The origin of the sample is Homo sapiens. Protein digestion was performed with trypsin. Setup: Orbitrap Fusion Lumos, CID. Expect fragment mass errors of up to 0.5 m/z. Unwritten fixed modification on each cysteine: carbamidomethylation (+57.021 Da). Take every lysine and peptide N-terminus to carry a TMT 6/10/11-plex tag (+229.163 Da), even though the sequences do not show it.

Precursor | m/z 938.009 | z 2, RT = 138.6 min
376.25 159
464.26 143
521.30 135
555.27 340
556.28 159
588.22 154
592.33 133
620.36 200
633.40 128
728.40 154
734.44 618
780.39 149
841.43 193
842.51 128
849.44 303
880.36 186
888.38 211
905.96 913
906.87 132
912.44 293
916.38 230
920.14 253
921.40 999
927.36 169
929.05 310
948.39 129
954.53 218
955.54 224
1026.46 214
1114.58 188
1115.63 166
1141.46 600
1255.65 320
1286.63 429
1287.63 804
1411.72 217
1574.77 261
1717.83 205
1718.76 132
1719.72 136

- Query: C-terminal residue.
  Lysine, written K.

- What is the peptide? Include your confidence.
  AYGVCFVDTSLGK
Estimated probability: 99%

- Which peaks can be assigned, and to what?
  376.25 = y1, 464.26 = b2, 521.30 = b3, 592.33 = a4, 620.36 = b4, 633.40 = y4, 734.44 = y5, 780.39 = b5, 849.44 = y6, 927.36 = b6, 929.05 = prec-H2O++, 948.39 = y7, 1026.46 = b7, 1141.46 = b8, 1255.65 = y9, 1411.72 = y11, 1574.77 = y12

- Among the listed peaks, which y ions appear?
  y1, y4, y5, y6, y7, y9, y11 and y12.

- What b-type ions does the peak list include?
  b2, b3, b4, b5, b6, b7 and b8.

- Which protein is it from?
  DNA mismatch repair protein Msh6 (MSH6, P52701), residues 555 to 567.